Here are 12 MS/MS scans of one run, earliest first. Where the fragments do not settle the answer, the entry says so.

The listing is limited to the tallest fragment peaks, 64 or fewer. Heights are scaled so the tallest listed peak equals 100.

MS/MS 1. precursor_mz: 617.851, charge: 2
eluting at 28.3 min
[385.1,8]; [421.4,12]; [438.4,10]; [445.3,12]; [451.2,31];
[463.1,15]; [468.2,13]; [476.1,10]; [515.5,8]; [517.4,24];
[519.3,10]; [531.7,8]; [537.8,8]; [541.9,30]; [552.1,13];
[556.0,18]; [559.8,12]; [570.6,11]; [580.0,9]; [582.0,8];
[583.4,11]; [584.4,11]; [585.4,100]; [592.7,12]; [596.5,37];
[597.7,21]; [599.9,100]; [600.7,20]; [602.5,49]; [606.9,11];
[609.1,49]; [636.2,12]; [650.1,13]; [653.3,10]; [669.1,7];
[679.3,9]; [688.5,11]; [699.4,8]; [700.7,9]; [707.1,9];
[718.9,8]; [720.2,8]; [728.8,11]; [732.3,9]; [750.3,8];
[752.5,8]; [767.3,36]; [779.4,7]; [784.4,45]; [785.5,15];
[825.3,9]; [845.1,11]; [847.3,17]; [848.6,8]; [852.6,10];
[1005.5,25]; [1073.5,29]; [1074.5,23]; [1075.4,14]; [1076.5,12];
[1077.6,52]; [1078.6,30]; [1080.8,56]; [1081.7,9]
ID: no peptide assigned

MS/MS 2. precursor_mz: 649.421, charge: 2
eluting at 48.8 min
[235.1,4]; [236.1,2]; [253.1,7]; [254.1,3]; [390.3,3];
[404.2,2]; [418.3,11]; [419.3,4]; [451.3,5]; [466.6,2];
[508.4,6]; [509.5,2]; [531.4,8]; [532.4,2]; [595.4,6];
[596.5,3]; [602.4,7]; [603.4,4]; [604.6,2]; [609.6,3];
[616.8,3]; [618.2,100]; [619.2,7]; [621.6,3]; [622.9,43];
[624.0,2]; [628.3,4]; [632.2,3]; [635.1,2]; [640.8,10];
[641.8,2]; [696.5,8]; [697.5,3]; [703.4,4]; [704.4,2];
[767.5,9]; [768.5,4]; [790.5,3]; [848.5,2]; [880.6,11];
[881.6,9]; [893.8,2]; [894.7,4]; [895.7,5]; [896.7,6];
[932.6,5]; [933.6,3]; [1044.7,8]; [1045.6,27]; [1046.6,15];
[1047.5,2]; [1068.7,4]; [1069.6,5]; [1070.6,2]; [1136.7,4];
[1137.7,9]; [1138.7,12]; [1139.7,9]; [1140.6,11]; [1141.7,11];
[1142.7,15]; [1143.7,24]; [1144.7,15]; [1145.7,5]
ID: [TMTpro]-LLATSGK[TMTpro]
How sure: fairly confident, 90%
Explained peaks: {"a1": 390.3, "b1": 418.3, "b1 13C": 419.3, "y1": 451.3, "y2": 508.4, "y2 13C": 509.5, "b2": 531.4, "b2 13C": 532.4, "y3": 595.4, "y3 13C": 596.5, "b3": 602.4, "b3 13C": 603.4, "y4": 696.5, "y4 13C": 697.5, "b4": 703.4, "b4 13C": 704.4, "y5": 767.5, "y5 13C": 768.5, "b5": 790.5, "y6": 880.6}

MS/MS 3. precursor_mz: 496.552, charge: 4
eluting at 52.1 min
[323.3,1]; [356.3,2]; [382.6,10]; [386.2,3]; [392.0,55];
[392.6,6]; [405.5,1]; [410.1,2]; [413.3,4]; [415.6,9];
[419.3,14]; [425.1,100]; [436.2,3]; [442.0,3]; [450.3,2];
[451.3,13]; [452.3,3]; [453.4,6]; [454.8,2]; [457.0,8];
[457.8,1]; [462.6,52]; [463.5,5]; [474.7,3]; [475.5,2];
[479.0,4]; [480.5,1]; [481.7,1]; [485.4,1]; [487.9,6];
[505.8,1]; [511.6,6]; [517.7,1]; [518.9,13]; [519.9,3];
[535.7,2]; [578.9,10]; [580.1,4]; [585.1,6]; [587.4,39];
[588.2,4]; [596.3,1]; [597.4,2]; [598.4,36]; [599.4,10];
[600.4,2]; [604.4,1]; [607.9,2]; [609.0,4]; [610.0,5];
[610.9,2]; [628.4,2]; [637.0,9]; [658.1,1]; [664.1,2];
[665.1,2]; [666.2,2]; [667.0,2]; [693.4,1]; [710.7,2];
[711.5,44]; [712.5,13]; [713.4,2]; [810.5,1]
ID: not identified

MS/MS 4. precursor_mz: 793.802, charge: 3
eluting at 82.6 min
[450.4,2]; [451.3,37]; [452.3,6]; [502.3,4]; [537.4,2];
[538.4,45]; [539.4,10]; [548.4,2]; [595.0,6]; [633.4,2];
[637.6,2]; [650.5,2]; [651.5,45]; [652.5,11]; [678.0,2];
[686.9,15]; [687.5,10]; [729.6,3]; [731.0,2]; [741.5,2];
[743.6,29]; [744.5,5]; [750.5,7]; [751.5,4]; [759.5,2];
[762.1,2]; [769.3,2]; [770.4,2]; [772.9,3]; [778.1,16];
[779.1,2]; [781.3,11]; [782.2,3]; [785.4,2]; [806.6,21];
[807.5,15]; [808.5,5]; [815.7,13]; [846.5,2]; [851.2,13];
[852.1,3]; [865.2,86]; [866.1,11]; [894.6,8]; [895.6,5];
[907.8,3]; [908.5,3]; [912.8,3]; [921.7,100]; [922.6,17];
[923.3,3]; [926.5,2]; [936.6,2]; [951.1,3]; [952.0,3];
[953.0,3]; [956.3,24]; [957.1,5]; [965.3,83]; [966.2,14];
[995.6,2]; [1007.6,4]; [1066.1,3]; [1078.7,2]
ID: [TMTpro]-LAGHDINYLALSGVLSK[TMTpro]
How sure: confident, 99%
Explained peaks: {"y1": 451.3, "y1 13C": 452.3, "y2": 538.4, "y2 13C": 539.4, "y3": 651.5, "y3 13C": 652.5, "b10^2": 686.9, "b11^2": 743.6, "y4": 750.5, "y4 13C": 751.5, "b12-H2O^2": 778.1, "b13-H2O^2": 806.6, "y5": 807.5, "y5 13C": 808.5, "b13^2": 815.7, "b14^2": 865.2, "y6": 894.6, "y6 13C": 895.6, "b15^2": 921.7, "b16-H2O^2": 956.3, "b16^2": 965.3, "y7": 1007.6, "y8": 1078.7}

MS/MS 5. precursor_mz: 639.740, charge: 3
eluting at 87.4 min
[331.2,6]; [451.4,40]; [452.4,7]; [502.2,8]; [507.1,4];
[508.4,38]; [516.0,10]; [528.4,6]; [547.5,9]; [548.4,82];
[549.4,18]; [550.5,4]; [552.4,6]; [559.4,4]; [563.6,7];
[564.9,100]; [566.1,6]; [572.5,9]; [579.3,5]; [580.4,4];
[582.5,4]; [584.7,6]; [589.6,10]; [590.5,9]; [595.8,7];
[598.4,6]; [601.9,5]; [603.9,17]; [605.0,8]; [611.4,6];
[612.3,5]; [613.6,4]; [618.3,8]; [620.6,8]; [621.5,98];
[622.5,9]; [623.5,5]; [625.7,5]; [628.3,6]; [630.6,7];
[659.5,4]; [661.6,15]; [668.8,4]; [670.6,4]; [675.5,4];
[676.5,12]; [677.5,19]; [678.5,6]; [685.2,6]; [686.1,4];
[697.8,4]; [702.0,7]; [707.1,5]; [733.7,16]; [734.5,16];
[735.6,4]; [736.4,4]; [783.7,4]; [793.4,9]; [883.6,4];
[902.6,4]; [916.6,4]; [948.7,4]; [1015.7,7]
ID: [TMTpro]-DNVGLVLLLQPK[TMTpro]
How sure: leaning, 75%
Alternative assignments: [TMTpro]-M[Oxidation]LIK[TMTpro]ENIK[TMTpro], doubtful, 5%; none of these, doubtful, 20%
Explained peaks (best match): {"y1": 451.4, "y1 13C": 452.4, "y6^2 or b7^2": 508.4, "y2": 548.4, "y2 13C": 549.4, "b8^2": 564.9, "b9^2": 621.5, "y3": 676.5}

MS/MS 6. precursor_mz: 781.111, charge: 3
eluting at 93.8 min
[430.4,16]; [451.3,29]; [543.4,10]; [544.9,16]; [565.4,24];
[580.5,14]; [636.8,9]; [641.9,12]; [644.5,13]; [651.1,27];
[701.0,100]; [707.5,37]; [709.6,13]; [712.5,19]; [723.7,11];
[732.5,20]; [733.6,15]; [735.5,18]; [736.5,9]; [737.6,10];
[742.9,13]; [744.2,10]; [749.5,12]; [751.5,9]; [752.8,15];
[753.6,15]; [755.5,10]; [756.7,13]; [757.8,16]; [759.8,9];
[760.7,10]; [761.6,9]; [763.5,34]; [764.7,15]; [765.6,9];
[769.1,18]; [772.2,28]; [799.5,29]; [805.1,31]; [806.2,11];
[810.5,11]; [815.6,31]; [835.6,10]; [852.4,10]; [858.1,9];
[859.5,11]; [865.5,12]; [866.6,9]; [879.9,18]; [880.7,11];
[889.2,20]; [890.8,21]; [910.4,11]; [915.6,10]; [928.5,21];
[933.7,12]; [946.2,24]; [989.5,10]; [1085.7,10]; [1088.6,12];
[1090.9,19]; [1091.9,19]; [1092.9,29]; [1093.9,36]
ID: [TMTpro]-RPWDLISQLESFNK[TMTpro]
How sure: confident, 99%
Explained peaks: {"b4^2": 430.4, "y1": 451.3, "b6^2": 543.4, "y2": 565.4, "b8^2": 651.1, "b9^2": 707.5, "y3": 712.5, "b10^2": 772.2, "y4": 799.5, "b11^2": 815.6, "b4": 859.5, "b12^2": 889.2, "y5": 928.5, "b13^2": 946.2, "b6": 1085.7}

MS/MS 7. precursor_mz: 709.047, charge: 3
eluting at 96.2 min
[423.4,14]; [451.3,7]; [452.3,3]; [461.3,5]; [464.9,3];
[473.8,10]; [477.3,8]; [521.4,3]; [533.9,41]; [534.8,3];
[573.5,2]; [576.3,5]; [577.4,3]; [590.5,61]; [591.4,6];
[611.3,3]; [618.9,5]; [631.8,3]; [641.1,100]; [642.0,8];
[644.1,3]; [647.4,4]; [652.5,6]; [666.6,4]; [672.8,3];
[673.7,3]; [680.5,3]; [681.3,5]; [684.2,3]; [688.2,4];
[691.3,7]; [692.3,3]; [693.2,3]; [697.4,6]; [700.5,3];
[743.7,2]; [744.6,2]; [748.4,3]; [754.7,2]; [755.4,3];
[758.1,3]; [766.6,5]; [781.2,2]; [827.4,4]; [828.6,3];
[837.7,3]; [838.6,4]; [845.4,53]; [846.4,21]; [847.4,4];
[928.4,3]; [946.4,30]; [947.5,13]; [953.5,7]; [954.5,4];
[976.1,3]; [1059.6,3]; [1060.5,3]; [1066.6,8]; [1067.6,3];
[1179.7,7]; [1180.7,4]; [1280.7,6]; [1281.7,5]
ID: [TMTpro]-SFIWDLITPTADGQTR
How sure: confident, 99%
Explained peaks: {"y8^2": 423.4, "y4": 461.3, "y9^2": 473.8, "b6^2": 533.9, "y5": 576.3, "b7^2": 590.5, "b8^2": 641.1, "y6": 647.4, "b3": 652.5, "y7": 748.4, "b4": 838.6, "y8": 845.4, "y8 13C": 846.4, "y9": 946.4, "y9 13C": 947.5, "b5": 953.5, "b5 13C": 954.5, "y10": 1059.6, "y10 13C": 1060.5, "b6": 1066.6, "b6 13C": 1067.6, "b7": 1179.7, "b7 13C": 1180.7, "b8": 1280.7, "b8 13C": 1281.7}

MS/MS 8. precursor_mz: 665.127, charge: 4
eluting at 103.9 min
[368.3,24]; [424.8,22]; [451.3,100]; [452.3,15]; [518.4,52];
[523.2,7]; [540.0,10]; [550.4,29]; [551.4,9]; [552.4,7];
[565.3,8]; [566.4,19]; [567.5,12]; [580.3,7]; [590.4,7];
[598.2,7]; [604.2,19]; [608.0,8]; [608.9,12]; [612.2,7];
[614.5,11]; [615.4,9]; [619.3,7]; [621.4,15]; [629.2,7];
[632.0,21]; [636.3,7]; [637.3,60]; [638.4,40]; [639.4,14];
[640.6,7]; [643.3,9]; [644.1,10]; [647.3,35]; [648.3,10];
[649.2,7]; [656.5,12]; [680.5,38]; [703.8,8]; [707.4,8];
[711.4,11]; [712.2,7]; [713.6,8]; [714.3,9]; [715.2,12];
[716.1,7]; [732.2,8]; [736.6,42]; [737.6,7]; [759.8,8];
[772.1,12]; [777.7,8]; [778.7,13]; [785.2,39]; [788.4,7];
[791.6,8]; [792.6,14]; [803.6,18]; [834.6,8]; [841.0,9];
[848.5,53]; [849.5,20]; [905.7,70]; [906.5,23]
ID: [TMTpro]-SVFPLPEPQDFFLASQVK[TMTpro]
How sure: fairly confident, 90%
Explained peaks: {"y1": 451.3, "y1 13C": 452.3, "y2": 550.4, "y2 13C": 551.4, "y11^2": 792.6, "b5": 848.5, "b5 13C": 849.5, "y13^2": 905.7}

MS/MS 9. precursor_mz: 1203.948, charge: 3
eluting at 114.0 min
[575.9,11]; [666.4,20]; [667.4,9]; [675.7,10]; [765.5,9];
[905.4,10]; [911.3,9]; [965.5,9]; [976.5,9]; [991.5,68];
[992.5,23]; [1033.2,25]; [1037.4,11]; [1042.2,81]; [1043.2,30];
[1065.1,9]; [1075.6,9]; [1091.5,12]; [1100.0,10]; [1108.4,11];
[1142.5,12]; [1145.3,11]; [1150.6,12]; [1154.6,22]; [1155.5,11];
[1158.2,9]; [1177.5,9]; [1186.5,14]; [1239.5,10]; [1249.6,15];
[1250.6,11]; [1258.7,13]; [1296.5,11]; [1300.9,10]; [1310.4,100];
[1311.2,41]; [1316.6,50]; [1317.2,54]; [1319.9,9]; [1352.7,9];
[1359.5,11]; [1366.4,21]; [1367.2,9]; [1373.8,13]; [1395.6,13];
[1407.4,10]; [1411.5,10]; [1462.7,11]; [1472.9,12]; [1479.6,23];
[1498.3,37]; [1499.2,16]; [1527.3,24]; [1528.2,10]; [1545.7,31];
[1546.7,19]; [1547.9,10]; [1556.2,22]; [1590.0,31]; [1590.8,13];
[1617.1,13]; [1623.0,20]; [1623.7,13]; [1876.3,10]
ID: [TMTpro]-LLFSAESFC[Carbamidomethyl]WPEWGLAEQYPEVGTGK[TMTpro]
How sure: fairly confident, 90%
Explained peaks: {"y4": 666.4, "y4 13C": 667.4, "y5 or b4": 765.5, "b6": 965.5, "y7": 991.5, "y7 13C": 992.5, "y16^2": 1033.2, "b16^2": 1100.0, "y8": 1154.6, "y8 13C": 1155.5, "b19^2": 1310.4, "b9": 1359.5, "y10": 1411.5, "b22^2": 1472.9, "b10": 1545.7, "b10 13C": 1546.7}

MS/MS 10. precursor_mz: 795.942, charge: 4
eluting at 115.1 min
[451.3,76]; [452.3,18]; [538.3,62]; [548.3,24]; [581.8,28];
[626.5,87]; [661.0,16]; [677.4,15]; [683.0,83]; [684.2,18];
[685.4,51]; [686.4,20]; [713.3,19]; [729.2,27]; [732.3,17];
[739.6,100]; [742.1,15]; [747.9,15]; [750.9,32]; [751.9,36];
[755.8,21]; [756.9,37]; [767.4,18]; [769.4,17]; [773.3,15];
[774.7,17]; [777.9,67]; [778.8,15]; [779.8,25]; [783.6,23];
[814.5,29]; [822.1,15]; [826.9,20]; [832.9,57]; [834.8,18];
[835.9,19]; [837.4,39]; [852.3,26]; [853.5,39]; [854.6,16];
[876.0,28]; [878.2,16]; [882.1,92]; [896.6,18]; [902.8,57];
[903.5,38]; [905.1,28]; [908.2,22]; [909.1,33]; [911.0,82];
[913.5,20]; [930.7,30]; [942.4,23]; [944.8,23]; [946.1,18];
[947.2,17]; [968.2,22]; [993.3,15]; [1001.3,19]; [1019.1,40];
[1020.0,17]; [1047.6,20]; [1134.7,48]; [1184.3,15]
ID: [TMTpro]-DAGLGVYSLALLNNVSYNVVEFSK[TMTpro]
How sure: fairly confident, 90%
Explained peaks: {"y1": 451.3, "y1 13C": 452.3, "y2": 538.3, "b3": 548.3, "y3": 685.4, "y3 13C": 686.4, "b12^2": 739.6, "y4": 814.5, "y12^2": 852.3, "b14^2": 853.5, "b15^2": 902.8, "y13^2": 909.1, "y5": 913.5, "y15^2": 1001.3, "b17-H2O^2": 1019.1, "b19^2": 1134.7, "b20^2": 1184.3}

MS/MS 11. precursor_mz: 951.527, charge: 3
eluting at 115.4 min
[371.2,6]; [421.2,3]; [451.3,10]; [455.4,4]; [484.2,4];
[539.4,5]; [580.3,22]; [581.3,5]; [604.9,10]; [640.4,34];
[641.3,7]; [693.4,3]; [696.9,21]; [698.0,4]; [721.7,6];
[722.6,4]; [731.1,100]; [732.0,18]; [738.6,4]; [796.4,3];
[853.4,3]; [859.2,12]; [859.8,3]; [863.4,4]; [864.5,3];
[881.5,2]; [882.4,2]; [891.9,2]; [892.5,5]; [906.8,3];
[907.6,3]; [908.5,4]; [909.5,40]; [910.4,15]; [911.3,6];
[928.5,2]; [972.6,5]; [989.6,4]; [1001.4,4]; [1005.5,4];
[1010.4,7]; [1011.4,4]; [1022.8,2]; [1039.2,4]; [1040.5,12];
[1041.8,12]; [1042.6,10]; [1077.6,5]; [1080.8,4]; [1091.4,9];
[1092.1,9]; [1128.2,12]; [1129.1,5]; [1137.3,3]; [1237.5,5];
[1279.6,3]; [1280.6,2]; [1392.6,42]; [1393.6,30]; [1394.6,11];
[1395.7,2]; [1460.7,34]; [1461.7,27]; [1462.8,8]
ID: [TMTpro]-IC[Carbamidomethyl]M[Oxidation]AIPAMAIPPLIMDTLEK[TMTpro]
How sure: confident, 98%
Explained peaks: {"y1": 451.3, "y2": 580.3, "y2 13C": 581.3, "b8^2": 604.9, "b9^2": 640.4, "y3": 693.4, "b10^2": 696.9, "y10^2": 731.1, "b4": 796.4, "a5": 881.5, "y5 or b5": 909.5, "y6": 1040.5, "b7": 1077.6, "b18-H2O^2": 1128.2, "b9": 1279.6, "b9 13C": 1280.6, "b10": 1392.6, "b10 13C": 1393.6, "y10": 1460.7, "y10 13C": 1461.7}

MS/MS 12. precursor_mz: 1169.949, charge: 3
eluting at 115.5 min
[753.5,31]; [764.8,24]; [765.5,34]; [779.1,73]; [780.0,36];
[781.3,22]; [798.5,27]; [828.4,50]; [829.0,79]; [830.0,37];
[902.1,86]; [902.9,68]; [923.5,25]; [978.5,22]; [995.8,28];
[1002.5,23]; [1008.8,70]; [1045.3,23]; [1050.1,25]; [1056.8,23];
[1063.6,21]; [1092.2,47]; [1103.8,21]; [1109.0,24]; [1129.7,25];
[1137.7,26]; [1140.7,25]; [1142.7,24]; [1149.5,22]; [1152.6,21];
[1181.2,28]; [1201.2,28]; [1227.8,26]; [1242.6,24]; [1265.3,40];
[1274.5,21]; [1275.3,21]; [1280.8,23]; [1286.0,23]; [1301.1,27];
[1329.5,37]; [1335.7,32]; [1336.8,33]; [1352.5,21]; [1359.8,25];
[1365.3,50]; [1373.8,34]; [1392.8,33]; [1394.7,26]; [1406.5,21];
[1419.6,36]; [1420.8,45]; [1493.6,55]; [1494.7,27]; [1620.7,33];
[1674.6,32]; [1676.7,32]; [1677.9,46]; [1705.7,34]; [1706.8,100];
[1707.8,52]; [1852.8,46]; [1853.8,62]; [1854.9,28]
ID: [TMTpro]-AALAGGTTMILDHVFPDTGVSLLAAYEQWR
How sure: fairly confident, 90%
Explained peaks: {"b13^2": 779.1, "y5": 781.3, "b14^2 or b7-H2O": 828.4, "b15^2": 902.1, "y7": 923.5, "y9": 1149.5, "b22-H2O^2": 1227.8, "y11": 1335.7, "y11 13C": 1336.8, "y12": 1392.8, "b12": 1419.6, "y13": 1493.6, "y13 13C": 1494.7, "y15": 1705.7, "y16": 1852.8, "y16 13C": 1853.8}

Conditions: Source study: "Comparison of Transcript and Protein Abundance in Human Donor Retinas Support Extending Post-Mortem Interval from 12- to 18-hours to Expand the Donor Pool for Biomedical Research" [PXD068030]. Origin (species): Homo sapiens. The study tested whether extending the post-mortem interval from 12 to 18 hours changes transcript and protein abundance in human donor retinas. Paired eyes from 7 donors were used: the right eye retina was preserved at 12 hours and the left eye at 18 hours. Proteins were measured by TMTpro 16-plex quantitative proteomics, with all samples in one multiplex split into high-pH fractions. The sample: material: retina (macular punch inferior to fovea); mixed in multiplex: post-mortem interval 12 h and 18 h, 7 donors; fraction: high pH fraction 34% acetonitrile. Digestion enzyme: trypsin. Instrument = Orbitrap Eclipse; fragmentation = CID. Fragment masses are of low resolution, good to about 0.5 m/z.